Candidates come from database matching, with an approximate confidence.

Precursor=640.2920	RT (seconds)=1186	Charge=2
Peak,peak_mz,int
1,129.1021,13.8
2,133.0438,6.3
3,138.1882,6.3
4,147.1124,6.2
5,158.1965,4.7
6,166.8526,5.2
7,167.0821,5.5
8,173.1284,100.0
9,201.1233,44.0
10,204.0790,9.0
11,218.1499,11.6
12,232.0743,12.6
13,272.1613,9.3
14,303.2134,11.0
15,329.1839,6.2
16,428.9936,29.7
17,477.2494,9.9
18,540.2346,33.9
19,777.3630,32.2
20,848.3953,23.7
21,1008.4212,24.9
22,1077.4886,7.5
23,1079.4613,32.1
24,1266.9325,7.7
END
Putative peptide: SIAC[Carbamidomethyl]AGNEMQAK (0.99)
Modifications: carbamidomethylation on C4; Chemical formula: C50H86N16O19S2; Share of listed intensity explained: 83%; Protein match: Major vault protein alpha (mvpA, P34118); Taxon: Dictyostelium discoideum; Residues whose order the peaks leave open: S1-I2, G6-E8, M9-Q10
Annotated peaks: 129.1021 is y1-H2O, 133.0438 is imm. C(cam), 147.1124 is y1, 173.1284 is a2, 201.1233 is b2, 204.0790 is internal AC[Carbamidomethyl]-CO, 218.1499 is y2, 232.0743 is internal AC[Carbamidomethyl], 272.1613 is b3, 329.1839 is y3-NH3, 477.2494 is y4, 540.2346 is y10++, 777.3630 is y7, 848.3953 is y8, 1008.4212 is y9, 1079.4613 is y10

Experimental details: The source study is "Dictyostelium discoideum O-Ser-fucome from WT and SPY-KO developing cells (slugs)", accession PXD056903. The sample was prepared from Dictyostelium discoideum. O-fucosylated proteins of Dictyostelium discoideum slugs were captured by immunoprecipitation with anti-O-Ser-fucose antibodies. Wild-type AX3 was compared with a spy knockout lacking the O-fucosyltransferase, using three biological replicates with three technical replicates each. Conditions of this sample: strain: AX3; genotype: wild type; treatment: immunoprecipitation with anti-O-Ser-fucose antibody; extract: anti-FOS immunoprecipitate. Protein cleavage by trypsin. The instrument was Q Exactive Plus, and the fragmentation method was HCD.